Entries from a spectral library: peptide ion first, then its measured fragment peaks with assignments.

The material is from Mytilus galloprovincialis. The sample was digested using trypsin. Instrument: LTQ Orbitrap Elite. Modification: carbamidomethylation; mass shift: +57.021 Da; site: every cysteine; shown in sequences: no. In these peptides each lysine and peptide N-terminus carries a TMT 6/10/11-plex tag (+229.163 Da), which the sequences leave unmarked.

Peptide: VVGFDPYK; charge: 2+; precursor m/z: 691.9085
[120.081]=6 = imm F
[136.076]=6 = imm Y
[173.150]=5
[175.119]=9
[186.153]=4
[188.160]=4
[230.170]=68 = cleaved tag
[248.181]=3
[251.248]=45
[253.254]=100
[255.249]=40
[255.261]=44
[257.255]=30
[257.268]=28
[259.274]=29
[261.268]=33
[301.244]=20 = a1
[329.239]=24 = b1
[351.312]=3
[362.171]=3
[376.276]=14 = y1
[428.307]=6 = b2
[485.328]=7 = b3
[539.340]=5 = y2
[604.403]=4 = a4
[632.398]=4 = b4
[636.392]=36 = y3
[718.359]=3
[747.424]=16 = b5
[748.434]=26
[751.417]=4 = y4
[766.442]=3
[920.560]=8
[955.511]=3 = y6
[963.540]=3
[1152.568]=3
[1225.676]=4
[1228.692]=3
[1324.696]=9
[1381.800]=3
Posterior probability: 99%